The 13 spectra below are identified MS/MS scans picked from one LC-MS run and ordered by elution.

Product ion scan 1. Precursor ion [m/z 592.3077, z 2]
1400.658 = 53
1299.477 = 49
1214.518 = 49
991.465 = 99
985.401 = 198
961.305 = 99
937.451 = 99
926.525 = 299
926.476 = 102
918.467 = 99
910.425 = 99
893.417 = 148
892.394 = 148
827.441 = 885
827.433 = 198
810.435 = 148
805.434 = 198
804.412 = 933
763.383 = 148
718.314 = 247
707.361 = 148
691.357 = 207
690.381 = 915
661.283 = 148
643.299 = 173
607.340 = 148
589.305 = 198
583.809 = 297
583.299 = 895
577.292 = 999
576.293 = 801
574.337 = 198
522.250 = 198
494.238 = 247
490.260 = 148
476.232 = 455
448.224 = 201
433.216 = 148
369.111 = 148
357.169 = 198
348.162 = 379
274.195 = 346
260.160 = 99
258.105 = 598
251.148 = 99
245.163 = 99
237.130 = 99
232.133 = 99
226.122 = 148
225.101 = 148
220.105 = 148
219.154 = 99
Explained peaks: 490.260: y4, 577.292: y5 +S, 690.381: y6 +L, 827.441: y7 +H, 258.105: b2 +EQ, 494.238: b4 +VH, 910.425: b8, 476.232: b4-H2O, 589.305: b5-H2O, 763.383: b7-H2O, 893.417: b8-NH3, 991.465: b9-H2O, 583.299: precursor-H2O++, 251.148: internal HL
ID: EQVHLSSEVR - near certain
Precursor mass error: +1.3 ppm
Backbone bonds with an ion: 6 of 9

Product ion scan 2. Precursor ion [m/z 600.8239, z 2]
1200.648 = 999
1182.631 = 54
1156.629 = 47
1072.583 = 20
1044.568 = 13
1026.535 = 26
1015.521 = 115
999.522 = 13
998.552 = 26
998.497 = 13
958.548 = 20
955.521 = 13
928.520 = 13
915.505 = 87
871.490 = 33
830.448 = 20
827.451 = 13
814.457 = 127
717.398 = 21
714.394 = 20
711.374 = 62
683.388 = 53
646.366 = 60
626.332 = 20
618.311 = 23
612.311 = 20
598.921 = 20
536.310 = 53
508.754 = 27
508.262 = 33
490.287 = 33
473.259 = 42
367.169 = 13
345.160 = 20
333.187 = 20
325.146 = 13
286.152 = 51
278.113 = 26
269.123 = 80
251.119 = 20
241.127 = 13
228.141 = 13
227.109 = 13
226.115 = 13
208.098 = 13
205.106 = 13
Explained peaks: 646.366: y6, 717.398: y7 +A, 814.457: y8 +P, 915.505: y9 +T, 536.310: y10++ +R, 286.152: b2 +ER, 612.311: b6, 711.374: b7 +V, 1026.535: b10 +PFA, 269.123: b2-NH3, 683.388: a7, 1200.648: precursor
ID: ERTPAGVPFAR - near certain
Precursor mass error: -6.5 ppm
Backbone bonds with an ion: 8 of 10

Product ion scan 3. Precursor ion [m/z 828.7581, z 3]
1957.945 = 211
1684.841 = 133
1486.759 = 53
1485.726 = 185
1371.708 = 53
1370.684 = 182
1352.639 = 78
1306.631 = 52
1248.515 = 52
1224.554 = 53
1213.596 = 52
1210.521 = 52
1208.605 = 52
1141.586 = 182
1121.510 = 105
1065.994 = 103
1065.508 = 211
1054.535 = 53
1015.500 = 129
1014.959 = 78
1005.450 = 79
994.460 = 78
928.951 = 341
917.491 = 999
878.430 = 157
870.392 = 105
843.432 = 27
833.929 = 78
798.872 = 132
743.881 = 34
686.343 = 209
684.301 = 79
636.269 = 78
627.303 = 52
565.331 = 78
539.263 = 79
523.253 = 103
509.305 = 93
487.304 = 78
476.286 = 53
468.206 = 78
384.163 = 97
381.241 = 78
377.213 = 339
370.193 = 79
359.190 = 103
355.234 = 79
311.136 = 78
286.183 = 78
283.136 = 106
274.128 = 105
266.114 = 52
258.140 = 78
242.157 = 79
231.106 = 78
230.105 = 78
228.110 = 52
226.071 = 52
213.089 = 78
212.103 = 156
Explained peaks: 917.491: y9, 1141.586: y11 +SH, 1370.684: y14 +GTA, 1485.726: y15 +D, 878.430: y18++ +AAQ, 928.951: y19++ +T, 1957.945: y20 +T, 1065.508: y22++ +TA, 355.234: b3 +LLQ, 359.190: y3-H2O, 798.872: y16-NH3++, 509.305: b5-H2O
ID: LLQTATTAAQDGTASHPSGTVVTEK - very likely
Precursor mass error: +0.8 ppm
Backbone bonds with an ion: 8 of 24

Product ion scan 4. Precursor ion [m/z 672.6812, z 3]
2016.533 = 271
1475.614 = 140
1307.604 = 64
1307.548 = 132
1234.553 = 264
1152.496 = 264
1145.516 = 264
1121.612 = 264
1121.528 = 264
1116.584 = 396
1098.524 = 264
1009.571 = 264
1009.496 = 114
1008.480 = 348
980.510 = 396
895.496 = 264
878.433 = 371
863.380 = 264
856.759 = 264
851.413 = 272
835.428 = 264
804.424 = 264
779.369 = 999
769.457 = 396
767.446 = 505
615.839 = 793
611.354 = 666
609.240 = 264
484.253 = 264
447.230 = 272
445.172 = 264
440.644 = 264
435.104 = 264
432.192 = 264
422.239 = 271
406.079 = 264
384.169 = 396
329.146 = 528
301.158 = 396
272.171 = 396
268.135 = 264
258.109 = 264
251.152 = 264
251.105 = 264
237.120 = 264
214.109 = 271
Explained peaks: 611.354: y5, 767.446: y7 +GV, 895.496: y8 +Q, 1009.571: y9 +N, 779.369: b7, 878.433: b8 +V, 1121.528: b10 +EN
ID: AGTRYETVENQGVSHVLR - very likely
Precursor mass error: +1.6 ppm
Backbone bonds with an ion: 6 of 17

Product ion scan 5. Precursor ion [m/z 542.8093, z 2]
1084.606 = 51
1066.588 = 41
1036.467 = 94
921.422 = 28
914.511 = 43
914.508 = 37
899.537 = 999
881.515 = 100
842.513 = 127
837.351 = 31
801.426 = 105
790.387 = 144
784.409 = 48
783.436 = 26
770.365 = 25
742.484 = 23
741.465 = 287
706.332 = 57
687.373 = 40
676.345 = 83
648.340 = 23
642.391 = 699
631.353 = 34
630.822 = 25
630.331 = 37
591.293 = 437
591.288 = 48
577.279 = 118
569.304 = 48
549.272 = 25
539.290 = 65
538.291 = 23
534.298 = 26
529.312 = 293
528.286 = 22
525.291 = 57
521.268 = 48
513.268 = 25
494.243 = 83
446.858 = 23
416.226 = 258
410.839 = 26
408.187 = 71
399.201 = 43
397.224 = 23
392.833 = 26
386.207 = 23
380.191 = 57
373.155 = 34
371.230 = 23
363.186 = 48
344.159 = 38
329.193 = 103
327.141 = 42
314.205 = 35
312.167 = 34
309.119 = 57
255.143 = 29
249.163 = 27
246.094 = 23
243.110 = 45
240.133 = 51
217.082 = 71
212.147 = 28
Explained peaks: 329.193: y3 +GPR, 416.226: y4 +S, 529.312: y5 +L, 642.391: y6 +L, 741.465: y7 +V, 842.513: y8 +T, 899.537: y9 +G, 243.110: b3 +GQG, 344.159: b4 +T, 255.143: y2-NH3, 312.167: y3-NH3, 399.201: y4-NH3, 881.515: y9-H2O, 539.290: b6-NH3, 534.298: precursor-NH3++, 371.230: internal GTVL, 386.207: internal QGTV
ID: GQGTVLLSGPR - near certain
Precursor mass error: +0.4 ppm
Backbone bonds with an ion: 7 of 10

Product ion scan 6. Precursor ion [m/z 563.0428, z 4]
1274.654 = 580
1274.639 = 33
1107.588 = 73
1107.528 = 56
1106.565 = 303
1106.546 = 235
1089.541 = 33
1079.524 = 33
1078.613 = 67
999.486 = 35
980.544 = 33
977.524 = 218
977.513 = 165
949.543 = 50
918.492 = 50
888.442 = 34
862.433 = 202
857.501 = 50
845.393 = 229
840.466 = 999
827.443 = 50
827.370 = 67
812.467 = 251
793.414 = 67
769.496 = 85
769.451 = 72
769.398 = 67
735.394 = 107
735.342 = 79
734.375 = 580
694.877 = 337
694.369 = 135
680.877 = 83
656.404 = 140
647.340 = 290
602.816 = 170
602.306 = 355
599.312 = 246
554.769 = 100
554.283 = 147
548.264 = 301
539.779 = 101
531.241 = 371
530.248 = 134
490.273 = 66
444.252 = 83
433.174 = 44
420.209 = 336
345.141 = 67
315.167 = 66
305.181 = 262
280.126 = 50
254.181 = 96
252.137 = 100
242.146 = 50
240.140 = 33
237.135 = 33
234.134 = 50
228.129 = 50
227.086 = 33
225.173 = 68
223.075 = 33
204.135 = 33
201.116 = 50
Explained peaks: 204.135: y2 +GK, 305.181: y3 +T, 420.209: y4 +D, 548.264: y5 +Q, 647.340: y6 +V, 734.375: y7 +S, 862.433: y8 +Q, 769.398: y15++, 599.312: b5, 840.466: b8 +LGA, 977.513: b9 +H, 1106.565: b10 +E, 602.306: b11++ +P, 1274.654: b12 +A, 694.369: b13++ +I, 530.248: y5-H2O, 531.241: y5-NH3, 315.167: y6-H2O++, 845.393: y8-NH3, 1089.541: b10-NH3, 793.414: b15-NH3++, 812.467: a8, 345.141: internal QDT
ID: RLEAELGAHEPAIQSVQDTGK - near certain
Precursor mass error: -1.2 ppm
Backbone bonds with an ion: 14 of 20

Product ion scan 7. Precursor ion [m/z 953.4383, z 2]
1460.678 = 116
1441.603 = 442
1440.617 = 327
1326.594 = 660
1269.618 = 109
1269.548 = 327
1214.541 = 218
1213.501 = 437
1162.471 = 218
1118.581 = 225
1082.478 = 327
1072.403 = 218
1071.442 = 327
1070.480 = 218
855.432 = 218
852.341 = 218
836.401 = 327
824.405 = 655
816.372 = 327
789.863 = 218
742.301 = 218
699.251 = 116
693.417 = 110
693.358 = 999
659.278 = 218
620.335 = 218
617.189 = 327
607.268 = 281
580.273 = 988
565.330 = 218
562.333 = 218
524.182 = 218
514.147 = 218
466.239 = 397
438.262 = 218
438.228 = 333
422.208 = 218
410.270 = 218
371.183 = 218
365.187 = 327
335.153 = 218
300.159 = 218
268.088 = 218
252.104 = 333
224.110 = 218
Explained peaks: 620.335: y6, 836.401: y8 +TD, 1082.478: y10 +MD, 1213.501: y11 +M, 607.268: y11++, 1326.594: y12 +I, 1440.617: y13 +N, 466.239: b4, 580.273: b5 +N, 693.358: b6 +I, 824.405: b7 +M, 1070.480: b9 +MD, 1269.548: b11-NH3
ID: SQLHNIMMDTDSSEAVK - very likely
Precursor mass error: +0.6 ppm
Backbone bonds with an ion: 6 of 16

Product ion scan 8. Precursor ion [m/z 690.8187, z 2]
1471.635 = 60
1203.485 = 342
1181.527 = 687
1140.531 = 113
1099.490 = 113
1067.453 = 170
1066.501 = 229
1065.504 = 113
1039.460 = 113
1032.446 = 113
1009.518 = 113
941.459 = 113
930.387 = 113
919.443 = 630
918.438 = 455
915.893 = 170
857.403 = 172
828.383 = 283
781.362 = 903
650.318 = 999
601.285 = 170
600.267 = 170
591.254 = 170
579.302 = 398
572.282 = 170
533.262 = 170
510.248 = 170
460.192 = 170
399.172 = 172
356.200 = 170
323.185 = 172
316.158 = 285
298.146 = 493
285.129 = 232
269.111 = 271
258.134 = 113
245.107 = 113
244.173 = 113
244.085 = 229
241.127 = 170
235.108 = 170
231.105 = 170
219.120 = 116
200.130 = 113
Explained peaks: 650.318: y5, 781.362: y6 +M, 918.438: y7 +H, 1065.504: y8 +F, 600.267: b5, 572.282: a5
ID: VTDFHMAQEFR - very likely
Precursor mass error: -4.6 ppm
Backbone bonds with an ion: 4 of 10

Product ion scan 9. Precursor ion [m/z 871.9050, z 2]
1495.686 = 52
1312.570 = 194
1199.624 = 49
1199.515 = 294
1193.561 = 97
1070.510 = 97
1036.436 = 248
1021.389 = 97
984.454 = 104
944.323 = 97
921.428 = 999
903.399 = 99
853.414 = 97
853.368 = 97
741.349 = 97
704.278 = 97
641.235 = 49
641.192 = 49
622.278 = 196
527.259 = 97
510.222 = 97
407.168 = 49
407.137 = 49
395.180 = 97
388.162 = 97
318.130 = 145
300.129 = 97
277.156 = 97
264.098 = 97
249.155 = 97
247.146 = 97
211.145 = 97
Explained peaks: 622.278: y6, 921.428: y9 +PTT, 1036.436: y10 +D, 1199.515: y11 +Y, 318.130: b3 +ETS, 903.399: y9-H2O, 510.222: y10-NH3++, 1495.686: y14-NH3, 277.156: internal LY
ID: ETSLLYDPTTSSASDR - very likely
Precursor mass error: -3.0 ppm
Backbone bonds with an ion: 5 of 15

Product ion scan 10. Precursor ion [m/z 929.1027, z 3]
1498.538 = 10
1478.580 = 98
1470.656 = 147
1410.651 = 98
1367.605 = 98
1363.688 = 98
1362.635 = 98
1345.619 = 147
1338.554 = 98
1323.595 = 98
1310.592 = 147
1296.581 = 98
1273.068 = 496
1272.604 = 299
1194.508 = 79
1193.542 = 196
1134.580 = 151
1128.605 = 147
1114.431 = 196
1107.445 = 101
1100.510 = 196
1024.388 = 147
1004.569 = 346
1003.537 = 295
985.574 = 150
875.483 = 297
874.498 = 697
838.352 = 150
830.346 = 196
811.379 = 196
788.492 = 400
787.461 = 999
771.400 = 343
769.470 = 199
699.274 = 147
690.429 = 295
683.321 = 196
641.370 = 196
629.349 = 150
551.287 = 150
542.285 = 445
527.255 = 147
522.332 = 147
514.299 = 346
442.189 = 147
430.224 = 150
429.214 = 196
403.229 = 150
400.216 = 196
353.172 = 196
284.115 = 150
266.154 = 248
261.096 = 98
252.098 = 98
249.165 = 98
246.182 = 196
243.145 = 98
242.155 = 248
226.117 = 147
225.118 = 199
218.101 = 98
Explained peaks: 246.182: y2 +VK, 522.332: y4 +YI, 690.429: y6 +PA, 787.461: y7 +P, 874.498: y8 +S, 1003.537: y9 +E, 1134.580: y10 +M, 1100.510: y19++, 1193.542: y20++ +W, 1272.604: y22++ +GT, 400.216: b4, 1345.619: y12-NH3, 683.321: b6-NH3, 811.379: b7-H2O, 429.214: internal PPAY
ID: LQGTWNEMGDKYNNMESPPAYIVK - very likely
Precursor mass error: -0.9 ppm
Backbone bonds with an ion: 10 of 23

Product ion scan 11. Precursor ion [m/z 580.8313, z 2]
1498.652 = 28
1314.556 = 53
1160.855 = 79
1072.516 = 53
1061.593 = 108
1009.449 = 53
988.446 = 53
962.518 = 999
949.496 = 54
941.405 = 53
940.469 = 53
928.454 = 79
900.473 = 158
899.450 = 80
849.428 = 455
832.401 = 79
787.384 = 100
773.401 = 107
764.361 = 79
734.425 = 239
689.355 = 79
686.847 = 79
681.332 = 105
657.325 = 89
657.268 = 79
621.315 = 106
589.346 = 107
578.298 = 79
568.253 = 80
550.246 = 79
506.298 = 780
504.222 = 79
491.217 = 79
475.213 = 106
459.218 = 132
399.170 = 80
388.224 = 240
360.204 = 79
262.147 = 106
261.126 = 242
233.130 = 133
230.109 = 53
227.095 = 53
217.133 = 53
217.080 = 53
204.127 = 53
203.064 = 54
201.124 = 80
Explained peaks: 506.298: y4, 621.315: y5 +D, 849.428: y7 +DL, 962.518: y8 +L, 1061.593: y9 +V, 832.401: y7-NH3
ID: VVLDLDPYVK - near certain
Precursor mass error: -0.7 ppm
Backbone bonds with an ion: 5 of 9

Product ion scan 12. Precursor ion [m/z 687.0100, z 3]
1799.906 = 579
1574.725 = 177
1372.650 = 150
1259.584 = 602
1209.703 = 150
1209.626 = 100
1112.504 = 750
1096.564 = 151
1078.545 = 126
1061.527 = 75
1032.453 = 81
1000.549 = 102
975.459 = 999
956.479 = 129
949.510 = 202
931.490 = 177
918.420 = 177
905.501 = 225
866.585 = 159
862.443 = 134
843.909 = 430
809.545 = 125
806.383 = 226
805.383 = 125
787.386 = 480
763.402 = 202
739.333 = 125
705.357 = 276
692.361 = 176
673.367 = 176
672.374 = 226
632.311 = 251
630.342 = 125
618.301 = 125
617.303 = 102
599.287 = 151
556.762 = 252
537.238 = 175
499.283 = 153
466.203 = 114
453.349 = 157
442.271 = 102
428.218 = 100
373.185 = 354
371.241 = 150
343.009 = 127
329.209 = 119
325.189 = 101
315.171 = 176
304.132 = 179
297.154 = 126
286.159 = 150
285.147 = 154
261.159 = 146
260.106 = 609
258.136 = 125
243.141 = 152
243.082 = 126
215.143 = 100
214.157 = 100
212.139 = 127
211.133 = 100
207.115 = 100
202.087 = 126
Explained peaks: 371.241: y3 +PVR, 442.271: y4 +A, 672.374: y6 +ET, 787.386: y7 +D, 918.420: y8 +M, 975.459: y9 +G, 1112.504: y10 +H, 556.762: y10++, 1259.584: y11 +F, 1372.650: y12 +L, 843.909: y15++ +LSN, 1799.906: y16 +L, 260.106: b2 +MQ, 373.185: b3 +L, 243.082: b2-NH3, 261.159: internal LF
ID: MQLLSNLFHGMDETAPVR - near certain
Precursor mass error: +2.7 ppm
Backbone bonds with an ion: 11 of 17

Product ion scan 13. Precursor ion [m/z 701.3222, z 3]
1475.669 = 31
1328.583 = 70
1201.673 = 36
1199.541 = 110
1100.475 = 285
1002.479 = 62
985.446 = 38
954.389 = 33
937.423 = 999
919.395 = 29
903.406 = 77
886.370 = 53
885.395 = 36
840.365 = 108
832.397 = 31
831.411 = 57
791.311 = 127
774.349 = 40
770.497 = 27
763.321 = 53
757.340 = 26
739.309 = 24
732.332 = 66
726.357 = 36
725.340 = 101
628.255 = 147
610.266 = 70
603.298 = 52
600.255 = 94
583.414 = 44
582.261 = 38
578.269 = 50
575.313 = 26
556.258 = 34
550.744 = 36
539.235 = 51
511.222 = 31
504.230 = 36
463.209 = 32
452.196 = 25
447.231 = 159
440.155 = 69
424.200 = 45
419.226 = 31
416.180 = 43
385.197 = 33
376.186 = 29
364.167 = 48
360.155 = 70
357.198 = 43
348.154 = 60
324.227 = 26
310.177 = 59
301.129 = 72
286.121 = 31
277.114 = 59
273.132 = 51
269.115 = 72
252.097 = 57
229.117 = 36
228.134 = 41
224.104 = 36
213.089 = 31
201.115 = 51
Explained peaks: 310.177: y2 +YK, 447.231: y3 +H, 578.269: y4 +M, 725.340: y5 +F, 840.365: y6 +D, 937.423: y7 +P, 1100.475: y8 +Y, 550.744: y8++, 1199.541: y9 +V, 1328.583: y10 +E, 1475.669: y11 +F, 556.258: b6, 774.349: b8 +AF, 903.406: b9 +E, 1002.479: b10 +V, 919.395: y7-H2O, 252.097: b3-NH3, 440.155: b5-NH3, 539.235: b6-NH3, 610.266: b7-NH3, 757.340: b8-NH3, 885.395: b9-H2O, 886.370: b9-NH3, 985.446: b10-NH3, 228.134: internal GVA, 229.117: internal EV, 273.132: internal HY-CO, 286.121: internal GPM, 301.129: internal HY, 348.154: internal AFE, 360.155: internal PDF, 376.186: internal FEV, 628.255: internal PDFMH, 791.311: internal PDFMHY
ID: NGPMGVAFEVYPDFMHYK - near certain
Precursor mass error: +0.5 ppm
Backbone bonds with an ion: 11 of 17

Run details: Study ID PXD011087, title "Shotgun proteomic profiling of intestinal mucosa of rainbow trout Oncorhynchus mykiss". The sample was sourced from Oncorhynchus mykiss. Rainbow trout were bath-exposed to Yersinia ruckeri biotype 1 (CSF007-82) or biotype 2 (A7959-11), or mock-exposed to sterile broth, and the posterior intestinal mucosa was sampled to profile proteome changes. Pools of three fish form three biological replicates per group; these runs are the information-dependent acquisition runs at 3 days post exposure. The digest was prepared with trypsin. Source instrument: TripleTOF 5600.